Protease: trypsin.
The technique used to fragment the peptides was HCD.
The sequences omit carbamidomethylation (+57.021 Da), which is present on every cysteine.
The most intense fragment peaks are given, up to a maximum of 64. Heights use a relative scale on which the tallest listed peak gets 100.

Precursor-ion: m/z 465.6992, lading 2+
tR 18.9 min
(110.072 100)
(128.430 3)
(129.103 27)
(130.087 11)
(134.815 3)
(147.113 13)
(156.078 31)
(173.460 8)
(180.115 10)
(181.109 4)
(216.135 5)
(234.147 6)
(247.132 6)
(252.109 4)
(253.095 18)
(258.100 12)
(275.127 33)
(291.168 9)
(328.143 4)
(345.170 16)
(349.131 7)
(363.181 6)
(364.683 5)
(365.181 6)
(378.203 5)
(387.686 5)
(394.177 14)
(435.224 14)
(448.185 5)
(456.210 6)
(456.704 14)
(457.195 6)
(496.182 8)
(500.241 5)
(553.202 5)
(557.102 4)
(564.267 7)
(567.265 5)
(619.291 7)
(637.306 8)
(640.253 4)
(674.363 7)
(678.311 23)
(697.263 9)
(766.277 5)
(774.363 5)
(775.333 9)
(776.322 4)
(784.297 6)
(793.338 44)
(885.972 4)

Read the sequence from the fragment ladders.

Neutral precursor mass: 929.384 Da, from m/z 465.6992 at charge 2+.

Reading from the C-terminal end, the y series starts at water plus a proton (19.018):
y1 147.113: +128.095 = K
y2 234.147: +87.034 = S
y3 291.168: +57.021 = G
y4 378.203: +87.035 = S
y5 435.224: +57.021 = G
y6 564.267: +129.043 = E
y7 678.311: +114.044 = N
y8 793.338: +115.027 = D
End of the y ladder to MH+: 137.05 = H

b series | from N-terminus | start H+ (1.007):
b2 253.095: +252.088 = a gap that may be D + H (this step gives no order)
b4 496.182: +243.087 = a gap that may be D + Q, or E + N, or G + W (this step gives no order)
b5 553.202: +57.020 = G
b7 697.263: +144.061 = a gap that may be G + S (this step gives no order)
b8 784.297: +87.034 = S
Beyond the last b ion, up to the whole peptide (MH+, less water): 128.08 = K

Peptide matched to the spectrum: HDNEGSGSK, computed mass 929.384 Da.

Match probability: 0.99
Peak annotations:
147.113 → y1 +K
234.147 → y2 +S
291.168 → y3 +G
378.203 → y4 +S
435.224 → y5 +G
564.267 → y6 +E
678.311 → y7 +N
793.338 → y8 +D
253.095 → b2 +HD
496.182 → b4 +NE
553.202 → b5 +G
697.263 → b7 +SG
349.131 → b7^2+
784.297 → b8 +S
129.103 → y1-18
130.087 → y1-17
216.135 → y2-18
775.333 → y8-18
776.322 → y8-17
766.277 → b8-18
456.704 → precursor-18^2+
457.195 → precursor-17^2+
110.072 → imm(H)